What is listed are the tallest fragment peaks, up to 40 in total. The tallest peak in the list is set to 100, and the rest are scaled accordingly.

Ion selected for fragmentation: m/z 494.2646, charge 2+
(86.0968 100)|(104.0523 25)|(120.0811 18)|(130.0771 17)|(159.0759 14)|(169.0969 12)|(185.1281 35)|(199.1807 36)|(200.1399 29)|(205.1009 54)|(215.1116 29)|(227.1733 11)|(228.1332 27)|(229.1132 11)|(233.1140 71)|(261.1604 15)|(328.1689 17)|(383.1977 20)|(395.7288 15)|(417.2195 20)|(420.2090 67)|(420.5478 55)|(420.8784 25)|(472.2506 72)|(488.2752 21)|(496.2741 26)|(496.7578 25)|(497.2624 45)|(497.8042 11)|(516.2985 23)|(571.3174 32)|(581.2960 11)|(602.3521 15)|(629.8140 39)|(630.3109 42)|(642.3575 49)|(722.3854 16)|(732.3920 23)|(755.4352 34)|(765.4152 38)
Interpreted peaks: 86.10 (imm L/I), 472.25 (y4), 205.10 (a2), 642.36 (y6), 755.44 (y7), 571.32 (y5), 104.05 (imm M), 417.22 (b4), 328.17 (b3-H2O)
Assignment: MTIAVPAER
Certainty: near certain
Modifications: none
Molecular formula: C42H74N12O13S
Monoisotopic mass: 986.5219 Da
Matched intensity: 32%
Bonds covered: 4 of 8
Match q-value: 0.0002
From protein: Trigger factor (tig, Q88KJ1)
Organism: Pseudomonas putida

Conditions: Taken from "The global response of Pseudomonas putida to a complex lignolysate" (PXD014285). In terms of species, the sample is from Pseudomonas putida KT2440. Sample conditions: strain: KT2440; material: cell pellet; time: 10 hours. Protein cleavage by trypsin. The spectra were recorded on 6550 iFunnel Q-TOF LC/MS.